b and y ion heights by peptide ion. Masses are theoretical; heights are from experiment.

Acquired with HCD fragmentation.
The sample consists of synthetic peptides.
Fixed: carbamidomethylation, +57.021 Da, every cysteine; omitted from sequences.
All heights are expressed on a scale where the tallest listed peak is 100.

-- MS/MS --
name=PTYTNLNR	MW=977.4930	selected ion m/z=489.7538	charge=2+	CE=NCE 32
# m/z	RA	annotation
175.1190	10	y1
199.1077	28	b2
289.1619	4	y2
362.1711	1	b3
402.2459	6	y3
463.2187	1	b4
516.2889	16	y4
617.3365	46	y5
780.3999	100	y6
881.4476	90	y7

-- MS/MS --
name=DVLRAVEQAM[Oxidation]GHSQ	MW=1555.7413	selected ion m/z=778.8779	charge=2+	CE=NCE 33
# m/z	RA	annotation
147.0764	91	y1
215.1026	30	b2
234.1084	75	y2
328.1867	11	b3
371.1674	84	y3
392.2216	5	b7^2+
428.1888	68	y4
456.2509	20	b8^2+
484.2878	39	b4
491.7694	20	b9^2+
555.3250	18	b5
565.2872	5	b10^2+
575.2242	20	y5
593.7979	5	b11^2+
646.2614	18	y6
654.3933	66	b6
662.3273	86	b12^2+
671.8303	11	y12^2+
705.8433	91	b13^2+
721.3644	23	y13^2+
774.3199	9	y7
783.4359	100	b7
903.3625	11	y8
911.4945	66	b8
982.5316	77	b9
1073.4680	7	y10
1129.5670	41	b10
1186.5885	55	b11
1323.6473	7	b12

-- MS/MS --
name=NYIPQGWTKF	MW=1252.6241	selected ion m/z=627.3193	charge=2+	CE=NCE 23
# m/z	RA	annotation
166.0863	4	y1
278.1135	35	b2
294.1812	1	y2
391.1976	41	b3
395.2289	2	y3
432.2242	7	y7^2+
488.7662	4	y8^2+
544.7798	2	b9^2+
638.3297	2	y5
766.3882	1	y6
859.4097	2	b7
863.4410	100	y7
960.4574	2	b8
976.5251	22	y8
1088.5524	3	b9

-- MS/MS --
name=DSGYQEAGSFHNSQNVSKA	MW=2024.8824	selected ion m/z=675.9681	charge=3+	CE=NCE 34
# m/z	RA	annotation
203.0663	47	b2
218.1499	83	y2
260.0877	33	b3
305.1819	100	y3
404.2504	12	y4
423.1510	20	b4
492.7465	21	y9^2+
518.2933	15	y5
551.2096	3	b5
566.2807	11	y10^2+
609.7968	8	y11^2+
638.3074	32	y12^2+
646.3519	6	y6
673.8260	44	y13^2+
733.3839	23	y7
738.3473	39	y14^2+
802.3766	14	y15^2+
847.4268	35	y8
883.9083	8	y16^2+
912.4190	9	y17^2+
984.4857	26	y9
1131.5542	11	y10
1218.5862	5	y11
1275.6077	11	y12
1346.6448	9	y13

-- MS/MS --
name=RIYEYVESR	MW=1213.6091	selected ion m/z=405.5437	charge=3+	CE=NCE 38
# m/z	RA	annotation
175.1190	65	y1
262.1510	59	y2
270.1924	21	b2
391.1936	67	y3
433.2558	37	b3
490.2620	40	y4
562.2984	100	b4
653.3253	14	y5
725.3617	17	b5

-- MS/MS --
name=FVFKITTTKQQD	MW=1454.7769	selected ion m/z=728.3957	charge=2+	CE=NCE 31
# m/z	RA	annotation
134.0448	3	y1
247.1441	100	b2
262.1034	32	y2
390.1619	20	y3
394.2125	33	b3
518.2569	28	y4
522.3075	29	b4
531.7931	30	y9^2+
597.8477	11	b10^2+
605.3273	64	y10^2+
619.3046	24	y5
635.3915	62	b5
654.8615	10	y11^2+
661.8770	25	b11^2+
736.4392	16	b6
821.4000	86	y7
837.4869	7	b7
934.4840	76	y8
938.5346	16	b8
1062.5790	32	y9
1066.6295	17	b9
1194.6881	17	b10
1209.6473	32	y10

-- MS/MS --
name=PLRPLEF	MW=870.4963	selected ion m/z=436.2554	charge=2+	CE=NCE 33
# m/z	RA	annotation
166.0863	100	y1
211.1441	17	b2
232.6526	8	b4^2+
289.1947	22	b5^2+
295.1288	3	y2
353.7159	41	b6^2+
367.2452	46	b3
464.2980	6	b4
505.2657	9	y4
577.3820	71	b5
661.3668	53	y5
706.4246	94	b6
774.4509	90	y6

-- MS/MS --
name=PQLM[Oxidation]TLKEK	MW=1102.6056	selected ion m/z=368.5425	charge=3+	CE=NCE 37
# m/z	RA	annotation
147.1128	31	y1
226.1186	100	b2
259.1708	2	y4^2+
276.1554	41	y2
309.6947	2	y5^2+
339.2027	55	b3
404.2504	45	y3
479.2573	1	b8^2+
486.2381	10	b4
517.3344	19	y4
587.2858	2	b5
618.3821	16	y5
765.4175	4	y6

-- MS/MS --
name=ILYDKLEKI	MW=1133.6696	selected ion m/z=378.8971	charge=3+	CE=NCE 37
# m/z	RA	annotation
132.1019	42	y1
227.1754	14	b2
260.1969	100	y2
315.7129	4	y5^2+
373.2263	7	y6^2+
389.2395	55	y3
390.2387	9	b3
454.7580	5	y7^2+
502.3235	17	y4
630.4185	34	y5
633.3607	26	b5
745.4454	29	y6
746.4447	11	b6
908.5088	18	y7

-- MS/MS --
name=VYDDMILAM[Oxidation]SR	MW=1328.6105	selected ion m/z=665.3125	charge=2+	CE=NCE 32
# m/z	RA	annotation
175.1190	7	y1
262.1510	11	y2
263.1390	33	b2
378.1660	12	b3
409.1864	17	y3
480.2235	50	y4
493.1929	21	b4
593.3076	100	y5
624.2334	9	b5
706.3916	54	y6
737.3174	3	b6
837.4321	24	y7
952.4590	28	y8
1067.4860	77	y9
1068.4740	19	b9
1230.5493	14	y10

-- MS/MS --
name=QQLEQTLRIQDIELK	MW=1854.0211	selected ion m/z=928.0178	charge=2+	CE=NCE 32
# m/z	RA	annotation
147.1128	50	y1
257.1244	37	b2
260.1969	100	y2
370.2085	13	b3
389.2395	32	y3
499.2511	8	b4
502.3235	61	y4
617.3505	18	y5
677.3597	21	b11^2+
733.9017	5	b12^2+
745.4091	8	y6
798.4230	21	b13^2+
799.9592	8	y13^2+
854.9650	11	b14^2+
858.4931	8	y7
863.9885	5	y14^2+
997.5425	13	b8
1014.5942	11	y8
1127.6783	8	y9
1228.7260	13	y10
1238.6852	11	b10
1353.7122	53	b11
1356.7845	11	y11
1466.7961	13	b12
1485.8271	13	y12
1595.8387	18	b13
1598.9113	11	y13